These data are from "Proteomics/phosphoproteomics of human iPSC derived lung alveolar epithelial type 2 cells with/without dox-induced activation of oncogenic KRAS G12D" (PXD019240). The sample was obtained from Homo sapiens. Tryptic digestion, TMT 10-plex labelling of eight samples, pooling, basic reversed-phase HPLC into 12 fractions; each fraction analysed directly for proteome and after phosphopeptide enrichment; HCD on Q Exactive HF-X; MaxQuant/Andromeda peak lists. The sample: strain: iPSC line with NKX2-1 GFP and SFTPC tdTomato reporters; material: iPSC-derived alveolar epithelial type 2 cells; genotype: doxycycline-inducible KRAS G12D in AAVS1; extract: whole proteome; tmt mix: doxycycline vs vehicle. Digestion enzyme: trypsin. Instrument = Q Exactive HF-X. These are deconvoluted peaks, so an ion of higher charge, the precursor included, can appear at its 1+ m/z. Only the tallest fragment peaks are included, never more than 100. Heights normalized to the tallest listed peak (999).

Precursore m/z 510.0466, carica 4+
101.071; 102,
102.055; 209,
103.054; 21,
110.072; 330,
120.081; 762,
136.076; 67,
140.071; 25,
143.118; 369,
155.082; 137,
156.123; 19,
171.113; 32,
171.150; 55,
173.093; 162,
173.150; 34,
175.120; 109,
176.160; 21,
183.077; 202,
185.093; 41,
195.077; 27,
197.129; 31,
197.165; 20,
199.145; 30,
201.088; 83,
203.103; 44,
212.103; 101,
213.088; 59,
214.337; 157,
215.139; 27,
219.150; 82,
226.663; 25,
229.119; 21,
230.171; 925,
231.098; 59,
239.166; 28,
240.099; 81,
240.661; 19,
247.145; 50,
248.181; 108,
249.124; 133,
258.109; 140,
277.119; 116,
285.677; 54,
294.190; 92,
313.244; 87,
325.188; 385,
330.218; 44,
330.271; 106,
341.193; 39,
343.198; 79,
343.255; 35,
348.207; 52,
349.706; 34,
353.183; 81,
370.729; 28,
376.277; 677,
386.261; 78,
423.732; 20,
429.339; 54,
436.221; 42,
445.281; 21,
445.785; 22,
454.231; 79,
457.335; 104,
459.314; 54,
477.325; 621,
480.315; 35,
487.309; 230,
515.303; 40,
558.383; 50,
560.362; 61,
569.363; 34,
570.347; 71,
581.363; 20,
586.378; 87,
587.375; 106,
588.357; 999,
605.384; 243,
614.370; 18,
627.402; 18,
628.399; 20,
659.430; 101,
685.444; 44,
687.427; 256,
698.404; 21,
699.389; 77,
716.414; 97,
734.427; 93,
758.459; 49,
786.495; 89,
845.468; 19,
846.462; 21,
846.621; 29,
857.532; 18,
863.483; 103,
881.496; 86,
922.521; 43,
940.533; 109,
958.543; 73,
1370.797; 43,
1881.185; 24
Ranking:
  EAGITEK(+229.16)VVFEQTK(+229.16) (prob. 99%)
Formula: C86[13C]8H155N19[15N]2O28
Calculated monoisotopic mass: 2036.1560 Da
Bonds covered: 8 of 13
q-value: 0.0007
Residues whose order the peaks leave open: E1-A2, I4-K7
Fragment ions:
Q immonium: 101.071
a1: 102.055
F immonium: 120.081
GI-CO internal: 143.118
GI internal: 171.113
VV-CO internal: 171.150
a2: 173.093
b2-H2O: 183.077
IT-H2O internal: 197.129
VV internal: 199.145
b2: 201.088
TE-CO internal: 203.103
TE-H2O internal: 213.088
IT internal: 215.139
VF-CO internal: 219.150
tag ion: 230.171
TE internal: 231.098
y2++: 239.166
b3-H2O: 240.099
VF internal: 247.145
FE-CO internal: 249.124
b3: 258.109
FE internal: 277.119
y3-H2O++: 294.190
AGIT internal: 343.198
b4-H2O: 353.183
y1: 376.277
K(+229.16)V-CO internal: 429.339
b5-H2O: 454.231
K(+229.16)V internal: 457.335
y2-H2O: 459.314
y2: 477.325
EK(+229.16) internal: 487.309
EK(+229.16)V internal: 586.378
y3-H2O: 587.375
y3-NH3: 588.357
y3: 605.384
EK(+229.16)VV internal: 685.444
TEK(+229.16)V internal: 687.427
y4-H2O: 716.414
y4: 734.427
y5-H2O: 863.483
y5: 881.496
b7-H2O: 940.533
b7: 958.543